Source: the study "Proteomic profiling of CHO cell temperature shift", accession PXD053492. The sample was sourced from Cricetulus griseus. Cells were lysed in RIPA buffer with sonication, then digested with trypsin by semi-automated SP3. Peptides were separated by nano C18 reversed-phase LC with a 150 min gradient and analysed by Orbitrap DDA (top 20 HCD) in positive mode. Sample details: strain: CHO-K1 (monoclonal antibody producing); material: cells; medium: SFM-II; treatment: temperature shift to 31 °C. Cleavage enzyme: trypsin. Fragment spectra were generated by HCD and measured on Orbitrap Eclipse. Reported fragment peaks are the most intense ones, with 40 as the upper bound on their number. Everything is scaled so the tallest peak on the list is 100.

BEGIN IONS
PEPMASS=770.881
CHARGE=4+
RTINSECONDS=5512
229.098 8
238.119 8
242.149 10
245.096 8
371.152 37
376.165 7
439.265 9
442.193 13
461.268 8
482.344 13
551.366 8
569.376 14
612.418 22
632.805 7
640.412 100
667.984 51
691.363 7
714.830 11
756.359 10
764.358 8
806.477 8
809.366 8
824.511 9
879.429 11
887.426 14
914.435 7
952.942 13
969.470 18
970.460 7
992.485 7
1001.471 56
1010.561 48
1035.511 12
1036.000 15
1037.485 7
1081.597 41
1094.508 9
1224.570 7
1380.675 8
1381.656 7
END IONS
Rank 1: RVIISAPSADAPMFVMGMNQD[Dehydrated]KYDNSLK
ID confidence: doubtful, 15%
Lower-ranked matches: RVIISAPSADAPMFVMGMNQDKYD[Dehydrated]NSLK, doubtful, 15%
Peaks accounted for for the first candidate:
  461.268 y4
  482.344 b4
  569.376 b5
  640.412 b6
  1010.561 b10
  1081.597 b11
  551.366 b5-H2O
  439.265 b9-H2O^2
  612.418 a6
  371.152 int(PSAD)
  442.193 int(PSADA)